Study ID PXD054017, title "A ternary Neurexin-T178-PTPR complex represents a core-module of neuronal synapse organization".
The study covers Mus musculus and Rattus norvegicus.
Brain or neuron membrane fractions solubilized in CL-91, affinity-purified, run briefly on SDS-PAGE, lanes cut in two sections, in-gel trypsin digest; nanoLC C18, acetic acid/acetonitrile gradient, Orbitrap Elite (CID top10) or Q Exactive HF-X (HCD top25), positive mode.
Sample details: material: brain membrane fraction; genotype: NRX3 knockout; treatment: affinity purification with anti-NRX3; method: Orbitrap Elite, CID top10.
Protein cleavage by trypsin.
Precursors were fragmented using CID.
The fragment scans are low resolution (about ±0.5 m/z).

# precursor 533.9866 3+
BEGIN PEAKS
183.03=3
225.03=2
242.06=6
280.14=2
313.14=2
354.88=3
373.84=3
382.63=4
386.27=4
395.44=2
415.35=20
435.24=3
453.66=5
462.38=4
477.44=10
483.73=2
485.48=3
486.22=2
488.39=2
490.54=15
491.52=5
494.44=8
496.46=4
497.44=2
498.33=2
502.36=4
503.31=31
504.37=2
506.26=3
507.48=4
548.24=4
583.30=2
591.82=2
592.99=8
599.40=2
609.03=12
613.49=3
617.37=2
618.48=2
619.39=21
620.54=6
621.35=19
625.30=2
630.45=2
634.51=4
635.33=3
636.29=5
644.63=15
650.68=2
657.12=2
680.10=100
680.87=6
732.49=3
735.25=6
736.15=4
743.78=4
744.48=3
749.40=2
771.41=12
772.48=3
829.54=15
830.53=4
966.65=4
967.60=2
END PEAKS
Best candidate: LQAAHLHPIAIFIR
Reliability: 99%
Molecular formula: C76H122N22O16; Intensity explained: 61%; Cleavages seen: 8 of 13; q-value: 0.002; Order taken from the database: L1-Q2, H5-L6, A10-I11, F12-R14
Labelled peaks: 242.06 -> b2, 313.14 -> b3, 386.27 -> b7^2, 415.35 -> y7^2, 435.24 -> y3, 483.73 -> y8^2, 503.31 -> b5-18, 504.37 -> b5-18 iso1, 609.03 -> y10^2, 619.39 -> y5, 620.54 -> y5 iso1, 634.51 -> b6, 644.63 -> y11^2, 680.10 -> y12^2, 732.49 -> y6, 771.41 -> b7, 772.48 -> b7 iso1, 829.54 -> y7, 830.53 -> y7 iso1, 966.65 -> y8, 967.60 -> y8 iso1